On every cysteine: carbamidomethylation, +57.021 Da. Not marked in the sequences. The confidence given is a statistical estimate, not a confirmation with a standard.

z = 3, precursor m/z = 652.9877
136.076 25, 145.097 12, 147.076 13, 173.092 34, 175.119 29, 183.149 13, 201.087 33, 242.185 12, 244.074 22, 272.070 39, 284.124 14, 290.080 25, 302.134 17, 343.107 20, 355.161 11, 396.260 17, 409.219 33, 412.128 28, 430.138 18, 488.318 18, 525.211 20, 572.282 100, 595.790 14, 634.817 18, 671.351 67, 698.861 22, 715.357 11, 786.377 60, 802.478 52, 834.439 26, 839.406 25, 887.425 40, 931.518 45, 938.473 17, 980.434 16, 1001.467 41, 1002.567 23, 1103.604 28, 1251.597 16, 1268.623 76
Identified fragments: 175.119 [y(1)], 409.219 [y(3)], 572.282 [y(4)], 671.351 [y(5)], 887.425 [y(7)], 1001.467 [y(8)], 1268.623 [y(11)], 634.817 [y(11)++], 698.861 [y(12)++], 834.439 [y(15)++], 290.080 [b(2)], 786.377 [b(7)], 1251.597 [y(11)-NH3], 272.070 [b(2)-H2O], 343.107 [b(3)-H2O], 430.138 [b(4)-H2O], 839.406 [b(8)-H2O], 938.473 [b(9)-H2O], 242.185 [int. LK], 396.260 [int. KPAV], 136.076 [imm(Y)]
Possible sequences:
1. ECASLKPAVNTDVYAYR 99%
Molecular formula: C85H133N23O28S
Calculated mass: 1955.9411 Da
Mass error: +0.1 ppm
Protein's organism: Nezara viridula
Order not fixed by the main ion series: E1-C2, A3-L5, A8-V9, T11-D12, A15-Y16

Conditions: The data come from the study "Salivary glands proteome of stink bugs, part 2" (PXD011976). The origin of the sample is Nezara viridula. Experimental condition: material: salivary glands; sex and stage: mature female; extract: soluble protein extract, trypsin digest. The proteins underwent trypsin digestion. Which instrument? Q Exactive Plus.